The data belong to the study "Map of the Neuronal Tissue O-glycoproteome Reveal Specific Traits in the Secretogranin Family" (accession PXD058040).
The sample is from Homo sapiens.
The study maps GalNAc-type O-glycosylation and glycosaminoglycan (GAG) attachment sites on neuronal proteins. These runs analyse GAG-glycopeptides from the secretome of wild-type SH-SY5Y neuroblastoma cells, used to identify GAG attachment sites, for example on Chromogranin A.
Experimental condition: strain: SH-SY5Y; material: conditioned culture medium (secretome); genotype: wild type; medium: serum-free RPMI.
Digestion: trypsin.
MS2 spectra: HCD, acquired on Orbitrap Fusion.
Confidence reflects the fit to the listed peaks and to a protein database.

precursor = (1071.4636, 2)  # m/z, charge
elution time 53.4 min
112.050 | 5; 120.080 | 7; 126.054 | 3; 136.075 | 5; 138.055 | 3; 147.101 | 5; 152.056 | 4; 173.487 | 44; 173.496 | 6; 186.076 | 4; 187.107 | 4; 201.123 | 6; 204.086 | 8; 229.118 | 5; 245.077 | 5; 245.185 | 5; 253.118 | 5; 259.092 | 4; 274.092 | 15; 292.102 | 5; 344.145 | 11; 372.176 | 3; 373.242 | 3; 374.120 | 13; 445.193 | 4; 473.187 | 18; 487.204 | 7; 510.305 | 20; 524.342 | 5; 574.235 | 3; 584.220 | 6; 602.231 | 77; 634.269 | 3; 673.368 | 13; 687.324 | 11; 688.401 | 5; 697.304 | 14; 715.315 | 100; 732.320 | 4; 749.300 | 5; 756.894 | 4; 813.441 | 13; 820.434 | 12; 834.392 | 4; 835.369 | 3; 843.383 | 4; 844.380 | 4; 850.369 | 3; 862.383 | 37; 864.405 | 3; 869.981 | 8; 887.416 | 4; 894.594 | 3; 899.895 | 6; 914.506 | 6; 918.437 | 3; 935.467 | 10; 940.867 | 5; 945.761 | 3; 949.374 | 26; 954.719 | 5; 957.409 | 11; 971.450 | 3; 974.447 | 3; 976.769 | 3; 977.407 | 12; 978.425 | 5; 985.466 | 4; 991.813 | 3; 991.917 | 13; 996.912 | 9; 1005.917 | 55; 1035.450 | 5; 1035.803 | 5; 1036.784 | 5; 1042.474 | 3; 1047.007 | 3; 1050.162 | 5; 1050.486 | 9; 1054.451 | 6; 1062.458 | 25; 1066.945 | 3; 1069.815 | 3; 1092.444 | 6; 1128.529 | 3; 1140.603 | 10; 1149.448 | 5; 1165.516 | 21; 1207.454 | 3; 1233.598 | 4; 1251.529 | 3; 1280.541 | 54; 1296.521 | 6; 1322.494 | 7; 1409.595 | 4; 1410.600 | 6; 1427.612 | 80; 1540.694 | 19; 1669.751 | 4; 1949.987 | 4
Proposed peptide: DLDEEIFDDDDFYHQLL
Confidence in the match: 99%
Other candidates: n/a
Modifications: none
Formula: C96H132N20O36
Precursor mass error: +0.6 ppm
Bond coverage: 15 of 16
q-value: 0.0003
Species: Homo sapiens
Termini: one end was not made by the enzyme
Order not fixed by the main ion series: D1-L2
Fragment ions: 120.080 [immonium F], 136.075 [immonium Y], 201.123 [a2], 229.118 [b2], 245.077 [DE internal], 245.185 [y2], 259.092 [EE internal], 344.145 [b3], 372.176 [EEI internal], 373.242 [y3], 374.120 [DEE internal], 445.193 [a4], 473.187 [b4], 487.204 [LDEE internal], 510.305 [y4], 574.235 [a5], 584.220 [b5-H2O], 602.231 [b5], 673.368 [y5], 687.324 [a6], 697.304 [b6-H2O], 715.315 [b6], 820.434 [y6], 834.392 [a7], 835.369 [y13++], 844.380 [b7-H2O], 862.383 [b7], 899.895 [y14++], 918.437 [y7-NH3], 935.467 [y7], 940.867 [b15-NH3++], 949.374 [b15++], 957.409 [y15++], 977.407 [b8], 996.912 [b16-H2O++], 1005.917 [b16++], 1050.486 [y8], 1062.458 [prec-H2O++], 1092.444 [b9], 1165.516 [y9], 1207.454 [b10], 1280.541 [y10], 1322.494 [b11], 1409.595 [y11-H2O], 1410.600 [y11-NH3], 1427.612 [y11], 1540.694 [y12], 1669.751 [y13]